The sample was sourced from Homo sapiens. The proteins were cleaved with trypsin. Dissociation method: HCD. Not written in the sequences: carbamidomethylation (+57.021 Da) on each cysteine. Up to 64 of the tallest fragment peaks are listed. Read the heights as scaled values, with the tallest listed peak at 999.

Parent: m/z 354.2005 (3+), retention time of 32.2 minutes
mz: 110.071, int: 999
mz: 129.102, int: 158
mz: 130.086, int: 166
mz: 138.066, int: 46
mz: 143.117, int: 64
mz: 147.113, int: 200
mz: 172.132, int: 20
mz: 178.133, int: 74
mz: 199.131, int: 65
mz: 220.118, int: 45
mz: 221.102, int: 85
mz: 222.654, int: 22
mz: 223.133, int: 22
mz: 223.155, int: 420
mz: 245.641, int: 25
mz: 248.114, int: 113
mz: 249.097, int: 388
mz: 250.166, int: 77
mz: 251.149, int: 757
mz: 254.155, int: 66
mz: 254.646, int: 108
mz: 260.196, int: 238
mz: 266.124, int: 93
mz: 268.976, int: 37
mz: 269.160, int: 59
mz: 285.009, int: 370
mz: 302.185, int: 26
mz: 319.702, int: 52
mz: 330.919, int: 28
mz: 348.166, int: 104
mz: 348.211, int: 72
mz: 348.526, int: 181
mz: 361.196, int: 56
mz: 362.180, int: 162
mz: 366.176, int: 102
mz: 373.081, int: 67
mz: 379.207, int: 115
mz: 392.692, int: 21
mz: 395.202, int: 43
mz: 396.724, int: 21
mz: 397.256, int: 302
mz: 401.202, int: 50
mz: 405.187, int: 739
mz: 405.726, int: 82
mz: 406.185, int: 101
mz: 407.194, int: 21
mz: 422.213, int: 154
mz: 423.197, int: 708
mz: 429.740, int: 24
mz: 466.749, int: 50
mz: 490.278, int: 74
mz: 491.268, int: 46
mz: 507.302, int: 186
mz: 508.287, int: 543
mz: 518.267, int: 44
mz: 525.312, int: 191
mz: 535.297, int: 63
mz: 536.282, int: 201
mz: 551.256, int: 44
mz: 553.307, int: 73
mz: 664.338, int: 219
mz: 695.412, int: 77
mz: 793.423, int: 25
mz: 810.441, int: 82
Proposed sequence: HLN(deam)GLQHLK
Certainty: confident
Chemical formula: C47H77N15O13
Calculated monoisotopic mass: 1059.5825 Da
Precursor error: -2.7 ppm
From protein: Zinc finger matrin-type protein 5 (ZMAT5, Q9UDW3)
Stretches of unproven order: H1-L2
Assignments: 110.071 (Imm-H), 251.149 (b2), 405.187 (b4-H2O), 423.197 (b4), 508.287 (y4-NH3), 223.155 (a2), 397.256 (y3), 260.196 (y2), 664.338 (b6), 536.282 (b5), 147.113 (y1), 525.312 (y4), 507.302 (y4-H2O), 348.526 (parent-NH3 3+), 130.086 (y1-NH3), 129.102 (y1-H2O), 379.207 (internal LQH), 254.646 (y4-NH3 2+), 348.166 (b3-H2O), 366.176 (b3), 266.124 (internal QH), 405.726 (y7 2+), 810.441 (y7), 695.412 (y6), 348.211 (y6 2+), 199.131 (y3 2+), 319.702 (y5 2+), 401.202 (b7 2+), 518.267 (b5-H2O), 395.202 (a4), 793.423 (y7-NH3), 392.692 (b7-NH3 2+)